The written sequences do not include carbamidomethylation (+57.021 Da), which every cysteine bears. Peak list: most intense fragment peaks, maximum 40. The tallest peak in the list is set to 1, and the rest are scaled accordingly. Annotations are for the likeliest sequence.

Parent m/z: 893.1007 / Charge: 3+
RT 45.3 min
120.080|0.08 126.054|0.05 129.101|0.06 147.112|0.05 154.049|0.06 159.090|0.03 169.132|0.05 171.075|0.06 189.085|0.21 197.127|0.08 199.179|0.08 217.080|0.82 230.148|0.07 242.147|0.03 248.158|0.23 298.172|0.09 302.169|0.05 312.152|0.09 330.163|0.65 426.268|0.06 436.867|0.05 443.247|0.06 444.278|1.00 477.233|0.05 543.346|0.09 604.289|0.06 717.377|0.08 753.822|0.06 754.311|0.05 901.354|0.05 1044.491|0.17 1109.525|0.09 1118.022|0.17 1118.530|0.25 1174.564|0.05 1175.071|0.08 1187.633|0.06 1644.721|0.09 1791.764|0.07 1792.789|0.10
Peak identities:
147.112  y1
248.158  y2
444.278  y4
543.346  y5
1187.633  y11
1044.491  y19++
1118.022  y20++
1174.564  y21++
217.080  b2
330.163  b3
443.247  b4
129.101  y1-H2O
230.148  y2-H2O
426.268  y4-H2O
312.152  b3-H2O
189.085  a2
302.169  a3
169.132  internal-VP-CO
197.127  internal-VP
298.172  internal-PVT
120.080  F immonium
159.090  W immonium
1118.530  y20++ isotope
1175.071  y21++ isotope
Match: SELIFGGYDHSHFSGSLNWVPVTK
Assignment confidence: probable, 90%
Not ruled out: none
Mods: none; Chemical formula: C124H177N31O36; Calculated mass: 2676.2973 Da; Precursor error: -6.3 ppm; Share of listed intensity explained: 82%; Cleavages seen: 9 of 23; Protein match: Cathepsin E (CTSE, P14091); Species: Homo sapiens; Observed mass: 2676.280 Da

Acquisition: The sample analysed here came from Homo sapiens. Fragmentation | HCD.